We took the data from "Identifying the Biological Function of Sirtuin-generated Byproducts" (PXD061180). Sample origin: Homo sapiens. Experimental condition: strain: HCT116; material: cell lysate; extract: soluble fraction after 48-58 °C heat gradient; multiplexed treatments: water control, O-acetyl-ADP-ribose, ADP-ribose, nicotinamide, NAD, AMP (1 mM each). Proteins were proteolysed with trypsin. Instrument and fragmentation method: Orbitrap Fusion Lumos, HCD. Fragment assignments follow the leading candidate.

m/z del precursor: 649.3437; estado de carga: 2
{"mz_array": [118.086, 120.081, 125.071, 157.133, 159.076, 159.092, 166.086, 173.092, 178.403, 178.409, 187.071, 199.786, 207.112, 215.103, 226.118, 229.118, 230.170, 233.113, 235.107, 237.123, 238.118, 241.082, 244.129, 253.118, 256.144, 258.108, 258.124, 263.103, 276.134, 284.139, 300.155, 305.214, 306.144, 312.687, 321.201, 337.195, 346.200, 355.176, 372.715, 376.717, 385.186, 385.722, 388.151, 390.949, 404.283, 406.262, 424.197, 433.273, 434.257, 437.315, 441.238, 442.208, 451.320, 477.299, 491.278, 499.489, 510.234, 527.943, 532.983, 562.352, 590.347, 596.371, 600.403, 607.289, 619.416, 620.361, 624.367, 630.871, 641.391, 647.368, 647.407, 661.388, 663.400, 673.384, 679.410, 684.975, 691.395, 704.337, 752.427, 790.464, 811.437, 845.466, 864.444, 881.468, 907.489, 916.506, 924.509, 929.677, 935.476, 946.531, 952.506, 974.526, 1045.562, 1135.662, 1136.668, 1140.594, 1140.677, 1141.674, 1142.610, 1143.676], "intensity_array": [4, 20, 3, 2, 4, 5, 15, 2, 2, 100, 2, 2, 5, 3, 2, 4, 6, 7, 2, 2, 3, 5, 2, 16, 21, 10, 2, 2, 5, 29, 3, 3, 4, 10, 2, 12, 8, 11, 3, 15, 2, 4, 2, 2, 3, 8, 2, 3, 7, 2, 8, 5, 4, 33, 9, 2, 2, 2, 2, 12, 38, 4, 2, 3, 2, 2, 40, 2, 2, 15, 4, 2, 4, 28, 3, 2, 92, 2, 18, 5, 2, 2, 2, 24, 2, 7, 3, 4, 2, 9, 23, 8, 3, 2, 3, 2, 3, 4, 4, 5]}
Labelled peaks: 166.086: y1+, 253.118: y2+, 510.234: y4+, 607.289: y5+, 434.257: b1+, 491.278: b2+, 590.347: b3+, 691.395: b4+, 974.526: b6+, 1045.562: b7+, 235.107: y2-H2O+, 306.144: y3-H2O+, 673.384: b4-H2O+, 406.262: a1+, 562.352: a3+, 663.400: a4+, 946.531: a6+, 355.176: internal PWA, 385.186: internal TPW, 442.208: internal PWAS, 120.081: imm(F), 159.092: imm(W), 305.214: cleaved tag
Hits:
1) [TMTpro]-EGVTPWASF - firm
PTMs: a TMTpro tag on the N-terminus
Source protein: A-kinase anchor protein 12 (AKAP12, Q02952)
Peptide ends: one end was not made by the enzyme
Order not fixed by the main ion series: none